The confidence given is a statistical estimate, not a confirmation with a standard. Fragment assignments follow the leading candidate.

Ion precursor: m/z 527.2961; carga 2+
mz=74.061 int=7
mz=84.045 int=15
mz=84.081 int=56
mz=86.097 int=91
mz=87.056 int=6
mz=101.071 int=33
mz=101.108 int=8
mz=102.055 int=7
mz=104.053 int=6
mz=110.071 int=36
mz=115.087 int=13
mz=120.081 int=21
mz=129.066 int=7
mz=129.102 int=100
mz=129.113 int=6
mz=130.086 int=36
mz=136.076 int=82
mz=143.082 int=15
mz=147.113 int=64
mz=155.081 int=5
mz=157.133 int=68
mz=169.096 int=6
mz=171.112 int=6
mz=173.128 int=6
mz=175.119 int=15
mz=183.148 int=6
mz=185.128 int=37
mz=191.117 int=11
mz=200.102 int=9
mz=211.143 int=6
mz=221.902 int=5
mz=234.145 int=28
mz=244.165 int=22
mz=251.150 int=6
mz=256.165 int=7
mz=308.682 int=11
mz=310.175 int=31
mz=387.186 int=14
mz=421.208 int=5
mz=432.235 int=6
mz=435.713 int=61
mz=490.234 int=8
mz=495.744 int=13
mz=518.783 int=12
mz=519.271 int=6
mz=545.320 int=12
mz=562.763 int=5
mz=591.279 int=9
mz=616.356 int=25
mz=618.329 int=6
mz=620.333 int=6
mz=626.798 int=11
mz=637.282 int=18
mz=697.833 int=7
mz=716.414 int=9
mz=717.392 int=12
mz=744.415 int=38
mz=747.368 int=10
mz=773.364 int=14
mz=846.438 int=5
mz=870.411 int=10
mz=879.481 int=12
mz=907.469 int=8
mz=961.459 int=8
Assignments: y1+ +K (147.11); y2+ +Y (310.18); b3+ +RFQ (432.24); b4+ +I (545.32); b5+ +A (616.36); b5++ (308.68); b6+ +Q (744.42); y1-H2O+ (129.10); y1-NH3+ (130.09); y3-NH3+ (421.21); a1+ (129.11); parent-NH3++ (518.78); Q-NH3 immonium (84.05); K-NH3 immonium (84.08); L/I immonium (86.10); Q immonium (101.07); K immonium (101.11); F immonium (120.08); Y immonium (136.08)
Best hit: RFQIAQYK [almost certain, 99%]
Mods: none; Chemical formula: C49H76N14O12; Monoisotopic mass: 1052.5767 Da; Mass error: +0.9 ppm; Explained intensity: 52%; Bonds covered: 5 of 7; Species: Homo sapiens; Precursor neutral mass: 1052.578 Da

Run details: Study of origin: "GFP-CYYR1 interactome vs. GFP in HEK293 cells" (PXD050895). The biological material was derived from Homo sapiens. The sample: strain: HEK293; material: cell lysate; extract: GFP-Trap affinity pull-down. Digested with trypsin. Instrument = Q Exactive HF-X; fragmentation = HCD.